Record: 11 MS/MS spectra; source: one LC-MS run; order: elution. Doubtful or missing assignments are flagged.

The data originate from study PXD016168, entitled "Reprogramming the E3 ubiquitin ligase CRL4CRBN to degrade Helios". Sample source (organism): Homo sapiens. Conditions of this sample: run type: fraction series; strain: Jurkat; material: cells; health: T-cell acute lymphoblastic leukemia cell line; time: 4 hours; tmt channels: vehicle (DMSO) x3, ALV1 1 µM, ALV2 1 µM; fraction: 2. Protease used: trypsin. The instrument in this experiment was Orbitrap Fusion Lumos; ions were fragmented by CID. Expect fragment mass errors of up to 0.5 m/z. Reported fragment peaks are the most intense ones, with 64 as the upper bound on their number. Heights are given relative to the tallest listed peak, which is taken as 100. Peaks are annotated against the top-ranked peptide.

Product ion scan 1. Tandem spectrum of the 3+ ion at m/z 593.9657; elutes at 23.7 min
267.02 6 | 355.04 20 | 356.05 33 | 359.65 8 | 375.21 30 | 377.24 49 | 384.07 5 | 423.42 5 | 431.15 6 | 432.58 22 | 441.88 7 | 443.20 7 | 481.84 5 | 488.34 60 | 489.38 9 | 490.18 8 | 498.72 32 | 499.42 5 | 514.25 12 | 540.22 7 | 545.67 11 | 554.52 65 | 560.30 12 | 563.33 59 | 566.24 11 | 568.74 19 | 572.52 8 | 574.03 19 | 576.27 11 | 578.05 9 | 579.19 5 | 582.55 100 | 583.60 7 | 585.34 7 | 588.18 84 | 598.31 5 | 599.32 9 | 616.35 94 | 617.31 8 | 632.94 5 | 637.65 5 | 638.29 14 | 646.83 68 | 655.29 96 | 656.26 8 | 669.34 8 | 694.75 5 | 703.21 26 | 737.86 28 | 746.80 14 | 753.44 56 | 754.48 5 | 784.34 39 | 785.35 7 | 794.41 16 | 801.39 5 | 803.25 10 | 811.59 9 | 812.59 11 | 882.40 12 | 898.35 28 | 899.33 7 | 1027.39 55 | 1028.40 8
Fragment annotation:
375.21 → y3
488.34 → y4
616.35 → y5
753.44 → y6
377.24 → y6^2+
882.40 → y7
441.88 → y7^2+
498.72 → y8^2+
563.33 → y9^2+
540.22 → b3
655.29 → b4
784.34 → b5
898.35 → b6
1027.39 → b7
514.25 → b7^2+
582.55 → b8^2+
646.83 → b9^2+
703.21 → b10^2+
746.80 → b11^2+
803.25 → b12^2+
598.31 → y5-18
599.32 → y5-17
737.86 → b11-18^2+
794.41 → b12-18^2+
588.18 → p-18^3+
489.38 → y4 isotope
617.31 → y5 isotope
656.26 → b4 isotope
754.48 → y6 isotope
785.35 → b5 isotope
899.33 → b6 isotope
1028.40 → b7 isotope
Proposed peptides: {"(tmt)-VD(-h2o)NDENEHQLSLR": 0.70, "(tmt)-VDND(-h2o)ENEHQLSLR": 0.20}
From protein: Nucleophosmin (NPM1, P06748); Measured neutral mass: 1778.875 Da

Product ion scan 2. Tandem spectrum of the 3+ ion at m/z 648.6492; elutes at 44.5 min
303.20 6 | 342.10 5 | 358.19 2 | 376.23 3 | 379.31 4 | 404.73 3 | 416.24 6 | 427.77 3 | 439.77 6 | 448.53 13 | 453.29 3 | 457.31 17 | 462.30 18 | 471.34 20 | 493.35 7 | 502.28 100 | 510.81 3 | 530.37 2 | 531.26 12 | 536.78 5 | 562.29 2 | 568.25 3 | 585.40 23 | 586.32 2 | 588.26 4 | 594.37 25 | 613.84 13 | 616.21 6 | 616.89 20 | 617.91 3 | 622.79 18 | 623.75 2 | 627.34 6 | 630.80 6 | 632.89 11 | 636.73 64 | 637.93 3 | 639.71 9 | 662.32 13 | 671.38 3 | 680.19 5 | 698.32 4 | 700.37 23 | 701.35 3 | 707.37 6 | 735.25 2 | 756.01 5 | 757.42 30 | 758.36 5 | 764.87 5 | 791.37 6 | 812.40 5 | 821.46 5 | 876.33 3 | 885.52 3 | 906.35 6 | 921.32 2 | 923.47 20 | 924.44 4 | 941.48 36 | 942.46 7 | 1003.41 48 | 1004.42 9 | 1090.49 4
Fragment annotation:
303.20 → y2
416.24 → y3
531.26 → y4
662.32 → y5
791.37 → y6
906.35 → y7
1003.41 → y8
502.28 → y8^2+
1090.49 → y9
594.37 → y10^2+
622.79 → y11^2+
358.19 → b1
457.31 → b2
700.37 → b4
757.42 → b5
941.48 → b7
471.34 → b7^2+
707.37 → b11^2+
764.87 → b12^2+
821.46 → b13^2+
885.52 → b14^2+
613.84 → y11-18^2+
923.47 → b7-18
462.30 → b7-18^2+
632.89 → b10-18^2+
585.40 → b3 or y10-18^2+
701.35 → b4 isotope
758.36 → b5 isotope
942.46 → b7 isotope
1004.42 → y8 isotope
Proposed peptides: {"(tmt)-QVQN(deam)GPSPDEMDIQR": 0.98}
Modified residues: a TMT 6/10/11-plex tag on the N-terminus and deamidation on N4; Precursor mass error: +0.0 ppm; Bond coverage: 13 of 14; From protein: Ena/VASP-like protein (EVL, Q9UI08); Measured neutral mass: 1942.926 Da

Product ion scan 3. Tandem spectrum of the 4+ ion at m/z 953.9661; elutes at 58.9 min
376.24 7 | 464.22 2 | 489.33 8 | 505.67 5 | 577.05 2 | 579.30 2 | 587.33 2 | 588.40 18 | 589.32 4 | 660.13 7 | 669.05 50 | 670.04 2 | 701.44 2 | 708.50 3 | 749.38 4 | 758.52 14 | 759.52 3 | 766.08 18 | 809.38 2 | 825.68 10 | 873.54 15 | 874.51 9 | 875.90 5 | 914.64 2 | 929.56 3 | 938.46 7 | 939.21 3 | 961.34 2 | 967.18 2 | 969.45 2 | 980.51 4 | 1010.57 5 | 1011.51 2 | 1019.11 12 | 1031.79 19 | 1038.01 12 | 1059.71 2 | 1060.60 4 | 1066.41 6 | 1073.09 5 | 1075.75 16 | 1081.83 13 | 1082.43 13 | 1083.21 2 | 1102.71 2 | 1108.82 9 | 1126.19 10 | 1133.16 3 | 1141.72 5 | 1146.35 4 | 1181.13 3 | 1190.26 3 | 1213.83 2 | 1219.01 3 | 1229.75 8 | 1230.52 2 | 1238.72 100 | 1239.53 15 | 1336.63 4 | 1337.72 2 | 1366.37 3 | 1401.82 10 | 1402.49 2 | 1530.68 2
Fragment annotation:
376.24 → y1
489.33 → y2
588.40 → y3
701.44 → y4
758.52 → y5
873.54 → y6
1010.57 → y7
1336.63 → y11
669.05 → y11^2+
825.68 → y14^2+
875.90 → y15^2+
969.45 → y17^2+
1141.72 → y20^2+
708.50 → b10^2+
1530.68 → b11
766.08 → b11^2+
938.46 → b14^2+
1082.43 → b17^2+
1181.13 → b19^2+
1238.72 → b20^2+
1401.82 → b24^2+
1019.11 → b26^3+
1038.01 → b27^3+
1075.75 → b28^3+
1108.82 → b29^3+
1073.09 → b17-18^2+
1229.75 → b20-18^2+
1031.79 → b16^2+ or b27-18^3+
589.32 → y3 isotope
759.52 → y5 isotope
874.51 → y6 isotope
1337.72 → y11 isotope
Proposed peptides: {"(tmt)-GERPTMQEQEDSEEGETPTDPSAAHDGIVIK(tmt) with an M+1 precursor": 0.99}
Modified residues: a TMT 6/10/11-plex tag on the N-terminus and a TMT 6/10/11-plex tag on K31; Bond coverage: 14 of 30; From protein: Zinc finger protein 777 (ZNF777, Q9ULD5); Measured neutral mass: 3811.835 Da (M+1 peak)

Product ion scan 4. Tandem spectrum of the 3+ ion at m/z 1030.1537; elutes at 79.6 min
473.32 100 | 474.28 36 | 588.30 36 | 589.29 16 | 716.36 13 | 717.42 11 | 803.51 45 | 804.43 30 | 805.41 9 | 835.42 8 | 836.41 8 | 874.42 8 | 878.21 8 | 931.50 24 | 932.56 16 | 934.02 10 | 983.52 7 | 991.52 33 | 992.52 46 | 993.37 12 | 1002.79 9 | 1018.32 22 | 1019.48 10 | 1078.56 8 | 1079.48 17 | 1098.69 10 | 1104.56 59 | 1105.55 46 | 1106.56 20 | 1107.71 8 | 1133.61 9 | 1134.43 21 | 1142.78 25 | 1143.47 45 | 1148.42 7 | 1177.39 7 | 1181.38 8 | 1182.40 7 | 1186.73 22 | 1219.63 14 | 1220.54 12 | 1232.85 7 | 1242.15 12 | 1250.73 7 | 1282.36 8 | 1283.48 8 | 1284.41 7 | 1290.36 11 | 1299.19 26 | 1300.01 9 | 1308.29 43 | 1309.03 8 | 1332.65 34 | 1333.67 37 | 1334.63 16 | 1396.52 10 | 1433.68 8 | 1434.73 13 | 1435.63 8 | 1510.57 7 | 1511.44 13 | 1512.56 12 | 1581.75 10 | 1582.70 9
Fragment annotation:
473.32 → y2
588.30 → y3
716.36 → y4
803.51 → y5
931.50 → y7
878.21 → y14^2+
835.42 → b7
991.52 → b9
1104.56 → b10
1219.63 → b11
1332.65 → b12
1433.68 → b13
1078.56 → b19^2+
1142.78 → b21^2+
1133.61 → b21-18^2+
474.28 → y2 isotope
589.29 → y3 isotope
804.43 → y5 isotope
932.56 → y7 isotope
1105.55 → b10 isotope
1220.54 → b11 isotope
Proposed peptides: {"(tmt)-ATGSDSSGVIDLTM(ox)DDEESGASQDPK(tmt) with an M+2 precursor": 0.98}
Modified residues: a TMT 6/10/11-plex tag on the N-terminus, oxidation on M14 and a TMT 6/10/11-plex tag on K26; Bond coverage: 11 of 25; From protein: Activating transcription factor 7-interacting protein 1 (ATF7IP, Q6VMQ6); Measured neutral mass: 3087.439 Da (M+2 peak)

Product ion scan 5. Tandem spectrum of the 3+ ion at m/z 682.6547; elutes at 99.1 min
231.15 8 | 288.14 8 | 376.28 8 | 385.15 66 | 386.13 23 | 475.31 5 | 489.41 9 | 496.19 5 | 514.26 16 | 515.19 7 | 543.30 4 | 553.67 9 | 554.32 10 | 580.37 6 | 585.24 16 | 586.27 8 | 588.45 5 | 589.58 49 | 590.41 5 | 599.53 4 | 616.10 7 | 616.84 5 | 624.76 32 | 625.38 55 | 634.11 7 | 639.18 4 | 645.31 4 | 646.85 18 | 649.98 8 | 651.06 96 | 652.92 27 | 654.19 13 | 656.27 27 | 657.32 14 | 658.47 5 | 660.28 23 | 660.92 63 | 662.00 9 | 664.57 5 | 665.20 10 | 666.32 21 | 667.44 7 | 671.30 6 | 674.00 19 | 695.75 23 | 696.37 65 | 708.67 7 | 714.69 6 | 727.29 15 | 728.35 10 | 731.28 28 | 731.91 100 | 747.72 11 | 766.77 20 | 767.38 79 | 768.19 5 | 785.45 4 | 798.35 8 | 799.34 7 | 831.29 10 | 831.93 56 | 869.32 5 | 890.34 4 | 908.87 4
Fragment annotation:
231.15 → y2
288.14 → y3
385.15 → y4
514.26 → y5
585.24 → y6
656.27 → y7
727.29 → y8
798.35 → y9
869.32 → y10
489.41 → b6^2+
624.76 → b9^2+
660.28 → b10^2+
695.75 → b11^2+
731.28 → b12^2+
766.77 → b13^2+
831.29 → b14^2+
496.19 → y5-18
386.13 → y4 isotope
515.19 → y5 isotope
586.27 → y6 isotope
657.32 → y7 isotope
Proposed peptides: {"(tmt)-FVDEQEEAAAAAAEPGPD": 0.90}
Modified residues: a TMT 6/10/11-plex tag on the N-terminus; Precursor mass error: -0.3 ppm; Bond coverage: 10 of 17; From protein: Actin-related protein 2/3 complex subunit 5-like protein (ARPC5L, Q9BPX5); Measured neutral mass: 2044.942 Da

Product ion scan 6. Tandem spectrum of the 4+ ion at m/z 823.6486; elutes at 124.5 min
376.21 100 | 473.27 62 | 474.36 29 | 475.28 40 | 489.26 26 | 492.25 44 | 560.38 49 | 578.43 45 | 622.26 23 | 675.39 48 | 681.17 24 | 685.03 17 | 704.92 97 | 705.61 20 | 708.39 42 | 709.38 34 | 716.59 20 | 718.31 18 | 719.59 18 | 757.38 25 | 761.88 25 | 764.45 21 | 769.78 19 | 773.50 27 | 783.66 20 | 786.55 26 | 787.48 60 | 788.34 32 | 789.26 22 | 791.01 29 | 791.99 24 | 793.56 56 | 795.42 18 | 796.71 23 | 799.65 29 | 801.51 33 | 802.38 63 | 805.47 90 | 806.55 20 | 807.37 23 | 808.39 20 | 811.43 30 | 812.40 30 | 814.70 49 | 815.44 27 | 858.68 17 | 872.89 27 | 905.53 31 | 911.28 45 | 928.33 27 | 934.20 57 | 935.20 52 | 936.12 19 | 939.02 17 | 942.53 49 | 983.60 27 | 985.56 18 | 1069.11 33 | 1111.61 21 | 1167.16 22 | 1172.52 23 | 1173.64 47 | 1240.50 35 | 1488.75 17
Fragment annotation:
376.21 → y1
489.26 → y2
560.38 → y3
675.39 → y4
812.40 → y5
578.43 → y8^2+
704.92 → y11^2+
773.50 → y12^2+
905.53 → y14^2+
985.56 → y15^2+
681.17 → y16^3+
719.59 → y17^3+
858.68 → y21^3+
934.20 → y23^3+
492.25 → b2
718.31 → b4
942.53 → b14^2+
1069.11 → b17^2+
1167.16 → b19^2+
1240.50 → b20^2+
795.42 → y5-17
764.45 → y12-18^2+
Proposed peptides: {"(tmt)-FDPETN(deam)SDDAC(cam)TYHPGVPVFHDALK(tmt)": 0.90}
Modified residues: a TMT 6/10/11-plex tag on the N-terminus, deamidation on N6, carbamidomethylation on C11 and a TMT 6/10/11-plex tag on K25; Precursor mass error: +1.7 ppm; Bond coverage: 15 of 24; From protein: Cysteine and histidine-rich domain-containing protein 1 (CHORDC1, Q9UHD1); Measured neutral mass: 3290.565 Da

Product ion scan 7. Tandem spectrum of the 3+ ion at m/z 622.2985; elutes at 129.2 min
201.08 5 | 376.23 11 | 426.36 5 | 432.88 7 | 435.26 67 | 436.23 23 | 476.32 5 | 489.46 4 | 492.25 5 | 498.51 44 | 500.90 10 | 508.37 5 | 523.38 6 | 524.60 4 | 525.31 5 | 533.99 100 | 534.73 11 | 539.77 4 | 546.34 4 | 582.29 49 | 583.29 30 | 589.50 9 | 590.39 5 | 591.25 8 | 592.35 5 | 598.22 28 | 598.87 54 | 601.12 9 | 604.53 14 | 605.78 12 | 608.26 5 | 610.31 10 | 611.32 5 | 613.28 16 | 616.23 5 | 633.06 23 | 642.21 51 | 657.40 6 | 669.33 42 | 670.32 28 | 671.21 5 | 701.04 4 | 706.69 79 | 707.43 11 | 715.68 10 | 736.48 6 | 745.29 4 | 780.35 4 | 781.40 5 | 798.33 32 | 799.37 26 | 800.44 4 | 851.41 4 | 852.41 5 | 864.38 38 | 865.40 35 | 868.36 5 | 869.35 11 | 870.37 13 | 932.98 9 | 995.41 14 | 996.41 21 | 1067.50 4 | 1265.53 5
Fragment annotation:
435.26 → y3
582.29 → y4
669.33 → y5
798.33 → y6
869.35 → y7
500.90 → y8^2+
476.32 → b2
591.25 → b3
864.38 → b6
995.41 → b7
498.51 → b7^2+
533.99 → b8^2+
598.22 → b9^2+
642.21 → b10^2+
715.68 → b11^2+
780.35 → y6-18
781.40 → y6-17
851.41 → y7-18
852.41 → y7-17
426.36 → y7-18^2+
589.50 → b9-18^2+
633.06 → b10-18^2+
436.23 → y3 isotope
Proposed peptides: {"(tmt)-FVDSGEMAESFPYR with an M+1 precursor": 0.99}
Modified residues: a TMT 6/10/11-plex tag on the N-terminus; Bond coverage: 8 of 13; From protein: Histone acetyltransferase p300 (EP300, Q09472); Measured neutral mass: 1863.874 Da (M+1 peak)

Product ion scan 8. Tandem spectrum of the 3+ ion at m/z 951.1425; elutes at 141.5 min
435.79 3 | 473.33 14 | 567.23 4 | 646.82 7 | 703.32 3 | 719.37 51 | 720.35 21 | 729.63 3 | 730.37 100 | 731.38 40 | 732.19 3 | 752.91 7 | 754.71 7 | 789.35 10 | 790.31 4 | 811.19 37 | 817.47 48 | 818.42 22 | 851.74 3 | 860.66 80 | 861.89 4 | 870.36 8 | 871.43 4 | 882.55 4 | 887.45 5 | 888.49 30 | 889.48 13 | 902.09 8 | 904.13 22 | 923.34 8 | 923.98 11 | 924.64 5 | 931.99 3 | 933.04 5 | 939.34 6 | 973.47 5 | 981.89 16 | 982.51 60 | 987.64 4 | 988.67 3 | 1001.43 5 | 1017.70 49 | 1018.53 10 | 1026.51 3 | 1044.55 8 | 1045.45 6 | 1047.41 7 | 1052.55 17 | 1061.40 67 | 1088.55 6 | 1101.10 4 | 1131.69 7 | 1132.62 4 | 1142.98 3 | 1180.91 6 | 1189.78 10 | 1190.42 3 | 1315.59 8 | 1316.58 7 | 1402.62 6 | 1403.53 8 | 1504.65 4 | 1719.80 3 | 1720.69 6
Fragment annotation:
473.33 → y2
730.37 → y4
817.47 → y5
888.49 → y6
987.64 → y7
1044.55 → y8
1131.69 → y9
719.37 → b4
887.45 → b6
1047.41 → b7
811.19 → b12^2+
1719.80 → b13
860.66 → b13^2+
904.13 → b14^2+
981.89 → b16^2+
1017.70 → b17^2+
1061.40 → b18^2+
1189.78 → b20^2+
1026.51 → y8-18
923.34 → b15-18^2+
720.35 → b4 isotope
731.38 → y4 isotope
818.42 → y5 isotope
889.48 → y6 isotope
1045.45 → y8 isotope
1132.62 → y9 isotope
Proposed peptides: {"(tmt)-C(cam)ESIPAC(cam)TTEELVSGVASPC(cam)PK(tmt) with an M+1 precursor": 0.99}
Modified residues: a TMT 6/10/11-plex tag on the N-terminus, carbamidomethylation on C1, carbamidomethylation on C7, carbamidomethylation on C20 and a TMT 6/10/11-plex tag on K22; Bond coverage: 11 of 21; From protein: CASP8-associated protein 2 (CASP8AP2, Q9UKL3); Measured neutral mass: 2850.406 Da (M+1 peak)

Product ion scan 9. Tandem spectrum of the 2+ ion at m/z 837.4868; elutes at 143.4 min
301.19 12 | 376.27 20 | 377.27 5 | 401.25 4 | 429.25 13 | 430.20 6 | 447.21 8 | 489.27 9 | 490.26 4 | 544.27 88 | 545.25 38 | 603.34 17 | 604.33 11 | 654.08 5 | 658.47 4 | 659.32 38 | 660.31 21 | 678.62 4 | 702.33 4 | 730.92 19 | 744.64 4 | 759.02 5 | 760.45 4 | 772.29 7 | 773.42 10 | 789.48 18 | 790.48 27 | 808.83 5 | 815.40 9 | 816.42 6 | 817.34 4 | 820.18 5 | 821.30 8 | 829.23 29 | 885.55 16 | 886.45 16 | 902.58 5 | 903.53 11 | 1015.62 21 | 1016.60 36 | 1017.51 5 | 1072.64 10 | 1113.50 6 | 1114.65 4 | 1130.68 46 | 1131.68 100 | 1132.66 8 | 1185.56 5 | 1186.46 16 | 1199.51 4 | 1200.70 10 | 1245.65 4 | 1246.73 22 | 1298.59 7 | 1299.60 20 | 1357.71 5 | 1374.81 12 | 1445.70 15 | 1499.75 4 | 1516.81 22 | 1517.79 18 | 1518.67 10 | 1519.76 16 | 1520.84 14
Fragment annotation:
376.27 → y1
489.27 → y2
603.34 → y3
789.48 → y4
902.58 → y5
1015.62 → y6
1130.68 → y7
1245.65 → y8
301.19 → b1
429.25 → b2
544.27 → b3
659.32 → b4
772.29 → b5
1185.56 → b8
1298.59 → b9
401.25 → a2
885.55 → b6 or y5-17
377.27 → y1 isotope
545.25 → b3 isotope
660.31 → b4 isotope
Proposed peptides: {"(tmt)-AQN(deam)DLIWNIK(tmt)": 0.98}
Modified residues: a TMT 6/10/11-plex tag on the N-terminus, deamidation on N3 and a TMT 6/10/11-plex tag on K10; Precursor mass error: +2.2 ppm; Bond coverage: 9 of 9; From protein: Poly [ADP-ribose] polymerase 1 (PARP1, P09874); Measured neutral mass: 1672.959 Da

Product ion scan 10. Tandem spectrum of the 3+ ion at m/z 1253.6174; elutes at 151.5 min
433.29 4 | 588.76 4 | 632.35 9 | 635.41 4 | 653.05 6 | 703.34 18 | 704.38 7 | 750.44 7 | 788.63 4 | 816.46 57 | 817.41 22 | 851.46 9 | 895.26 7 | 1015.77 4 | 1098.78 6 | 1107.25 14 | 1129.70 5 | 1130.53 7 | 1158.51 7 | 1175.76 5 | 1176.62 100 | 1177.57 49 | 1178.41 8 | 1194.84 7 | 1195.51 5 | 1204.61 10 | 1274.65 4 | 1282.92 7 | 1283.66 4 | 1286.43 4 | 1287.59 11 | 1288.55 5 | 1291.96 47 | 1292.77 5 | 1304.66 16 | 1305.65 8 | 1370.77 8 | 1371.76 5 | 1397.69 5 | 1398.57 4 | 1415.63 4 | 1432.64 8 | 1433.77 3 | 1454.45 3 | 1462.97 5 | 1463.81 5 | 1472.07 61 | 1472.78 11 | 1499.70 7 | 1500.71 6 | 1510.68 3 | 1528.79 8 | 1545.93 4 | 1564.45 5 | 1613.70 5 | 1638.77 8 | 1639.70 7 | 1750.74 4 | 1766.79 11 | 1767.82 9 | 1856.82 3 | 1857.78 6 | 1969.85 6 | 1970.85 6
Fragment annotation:
433.29 → y2
635.41 → y4
750.44 → y5
851.46 → y6
1176.62 → y9
588.76 → y9^2+
1304.66 → y10
653.05 → y10^2+
1432.64 → y11
1545.93 → y12
1194.84 → y19^2+
1472.07 → y24^2+
632.35 → b4
703.34 → b5
816.46 → b6
1129.70 → b9
1370.77 → b11
1499.70 → b12
1613.70 → b13
1856.82 → b15
1969.85 → b16
1107.25 → b18^2+
1291.96 → b21^2+
1397.69 → b23^2+
1454.45 → b24^2+
1158.51 → y9-18
1287.59 → y10-17
1415.63 → y11-17
704.38 → b5 isotope
817.41 → b6 isotope
1177.57 → y9 isotope
1288.55 → y10-17 isotope
1305.65 → y10 isotope
1371.76 → b11 isotope
1433.77 → y11 isotope
1500.71 → b12 isotope
1970.85 → b16 isotope
Proposed peptides: {"(tmt)-DASEALPTDQLENNELNELQQPDLTDSDGK(tmt) with an M+1 precursor": 0.90}
Modified residues: a TMT 6/10/11-plex tag on the N-terminus and a TMT 6/10/11-plex tag on K30; Bond coverage: 18 of 29; From protein: Consortin (CNST, Q6PJW8); Measured neutral mass: 3757.830 Da (M+1 peak)

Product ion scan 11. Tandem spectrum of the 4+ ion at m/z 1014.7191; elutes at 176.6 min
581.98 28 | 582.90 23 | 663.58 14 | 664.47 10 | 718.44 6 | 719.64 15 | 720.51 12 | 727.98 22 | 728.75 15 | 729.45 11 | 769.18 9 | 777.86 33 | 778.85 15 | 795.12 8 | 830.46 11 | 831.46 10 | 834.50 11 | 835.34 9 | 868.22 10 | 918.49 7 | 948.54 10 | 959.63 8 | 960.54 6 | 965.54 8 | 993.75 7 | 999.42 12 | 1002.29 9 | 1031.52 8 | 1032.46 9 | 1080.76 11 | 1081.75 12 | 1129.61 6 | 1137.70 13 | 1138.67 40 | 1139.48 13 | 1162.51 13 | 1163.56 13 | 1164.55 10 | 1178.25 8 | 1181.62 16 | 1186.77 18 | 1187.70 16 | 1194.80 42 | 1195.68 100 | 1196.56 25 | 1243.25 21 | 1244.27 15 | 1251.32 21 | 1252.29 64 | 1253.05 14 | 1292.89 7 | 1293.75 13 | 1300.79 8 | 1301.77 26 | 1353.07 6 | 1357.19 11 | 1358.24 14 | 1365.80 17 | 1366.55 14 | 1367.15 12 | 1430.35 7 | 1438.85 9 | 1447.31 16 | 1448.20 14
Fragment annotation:
1080.76 → y19^2+
1137.70 → y20^2+
1194.80 → y21^2+
1251.32 → y22^2+
1300.79 → y23^2+
1252.29 → y33^3+
718.44 → b5
918.49 → b7
1032.46 → b8
1163.56 → b9
777.86 → b12^2+
1178.25 → b19^2+
834.50 → y22^3+ or b13^2+
1164.55 → b9 isotope
Proposed peptides: {"(tmt)-AMN(deam)GNLSNMYEVLNNNEESLTC(cam)GIEQHTGENVSR with an M+1 precursor": 0.45, "(tmt)-AMNGN(deam)LSNMYEVLNNNEESLTC(cam)GIEQHTGENVSR with an M+1 precursor": 0.10}
Measured neutral mass: 4054.847 Da (M+1 peak)